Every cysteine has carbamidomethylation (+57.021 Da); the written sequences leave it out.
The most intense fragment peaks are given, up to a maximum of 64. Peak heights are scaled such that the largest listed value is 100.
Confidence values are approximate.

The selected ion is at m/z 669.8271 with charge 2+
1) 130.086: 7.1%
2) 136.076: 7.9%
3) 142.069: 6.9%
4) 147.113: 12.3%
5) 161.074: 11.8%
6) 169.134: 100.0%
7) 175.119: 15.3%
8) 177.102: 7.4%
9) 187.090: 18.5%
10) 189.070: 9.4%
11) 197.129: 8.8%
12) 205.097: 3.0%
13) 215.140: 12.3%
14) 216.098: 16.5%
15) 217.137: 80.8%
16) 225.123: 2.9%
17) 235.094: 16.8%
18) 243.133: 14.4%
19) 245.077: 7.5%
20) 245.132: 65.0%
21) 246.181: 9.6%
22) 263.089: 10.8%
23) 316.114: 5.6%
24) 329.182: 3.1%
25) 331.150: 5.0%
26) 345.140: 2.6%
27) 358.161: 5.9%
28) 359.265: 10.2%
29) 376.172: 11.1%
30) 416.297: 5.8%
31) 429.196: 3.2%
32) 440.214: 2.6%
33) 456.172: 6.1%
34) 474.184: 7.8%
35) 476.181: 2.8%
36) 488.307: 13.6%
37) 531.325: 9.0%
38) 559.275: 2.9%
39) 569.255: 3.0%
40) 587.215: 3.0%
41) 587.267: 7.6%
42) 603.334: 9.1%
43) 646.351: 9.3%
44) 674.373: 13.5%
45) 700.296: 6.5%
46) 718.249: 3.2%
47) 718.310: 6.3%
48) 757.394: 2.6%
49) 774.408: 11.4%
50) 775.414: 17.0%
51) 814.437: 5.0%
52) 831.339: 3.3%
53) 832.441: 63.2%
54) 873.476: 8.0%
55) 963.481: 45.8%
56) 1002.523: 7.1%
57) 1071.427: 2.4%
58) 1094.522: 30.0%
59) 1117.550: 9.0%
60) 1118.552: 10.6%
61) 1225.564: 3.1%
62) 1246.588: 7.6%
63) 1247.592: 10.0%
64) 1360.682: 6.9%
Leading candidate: LMMMGTADEVIK (confidence 0.98)
PTMs: none; Formula: C56H99N13O18S3; Precursor error: +0.2 ppm; Intensity explained: 55%; Bonds covered: 10 of 11; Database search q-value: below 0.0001; Protein match: Ubiquitin carboxyl-terminal hydrolase (KK1_000262, A0A151SH96); Species: Cajanus cajan; Stretches of unproven order: V10-I11
Assignments:
1) 130.086: 7.1% [y1-NH3]
2) 136.076: 7.9% [none]
3) 142.069: 6.9% [none]
4) 147.113: 12.3% [y1]
5) 161.074: 11.8% [int. MG-CO]
6) 169.134: 100.0% [none]
7) 175.119: 15.3% [none]
8) 177.102: 7.4% [none]
9) 187.090: 18.5% [none]
10) 189.070: 9.4% [int. MG]
11) 197.129: 8.8% [none]
12) 205.097: 3.0% [none]
13) 215.140: 12.3% [none]
14) 216.098: 16.5% [none]
15) 217.137: 80.8% [a2]
16) 225.123: 2.9% [none]
17) 235.094: 16.8% [int. MM-CO]
18) 243.133: 14.4% [none]
19) 245.077: 7.5% [int. DE]
20) 245.132: 65.0% [b2]
21) 246.181: 9.6% [none]
22) 263.089: 10.8% [int. MM]
23) 316.114: 5.6% [int. ADE]
24) 329.182: 3.1% [none]
25) 331.150: 5.0% [none]
26) 345.140: 2.6% [int. GTAD]
27) 358.161: 5.9% [b3-H2O]
28) 359.265: 10.2% [y3]
29) 376.172: 11.1% [b3]
30) 416.297: 5.8% [none]
31) 429.196: 3.2% [none]
32) 440.214: 2.6% [none]
33) 456.172: 6.1% [none]
34) 474.184: 7.8% [none]
35) 476.181: 2.8% [none]
36) 488.307: 13.6% [y4]
37) 531.325: 9.0% [none]
38) 559.275: 2.9% [none]
39) 569.255: 3.0% [none]
40) 587.215: 3.0% [none]
41) 587.267: 7.6% [none]
42) 603.334: 9.1% [y5]
43) 646.351: 9.3% [none]
44) 674.373: 13.5% [y6]
45) 700.296: 6.5% [none]
46) 718.249: 3.2% [none]
47) 718.310: 6.3% [b7-H2O]
48) 757.394: 2.6% [none]
49) 774.408: 11.4% [none]
50) 775.414: 17.0% [y7]
51) 814.437: 5.0% [y8-H2O]
52) 831.339: 3.3% [none]
53) 832.441: 63.2% [y8]
54) 873.476: 8.0% [none]
55) 963.481: 45.8% [y9]
56) 1002.523: 7.1% [none]
57) 1071.427: 2.4% [none]
58) 1094.522: 30.0% [y10]
59) 1117.550: 9.0% [none]
60) 1118.552: 10.6% [none]
61) 1225.564: 3.1% [y11]
62) 1246.588: 7.6% [none]
63) 1247.592: 10.0% [none]
64) 1360.682: 6.9% [none]

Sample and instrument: The sample originates from Cajanus cajan. Leaf proteomes of pod borer susceptible Cajanus cajan and resistant wild relative Cajanus platycarpus are compared after Helicoverpa armigera herbivory. The design likely includes control and herbivore-fed leaves at time points such as 96 h. Sample conditions: material: leaf. The proteins were cleaved with trypsin. Measured on Q Exactive HF.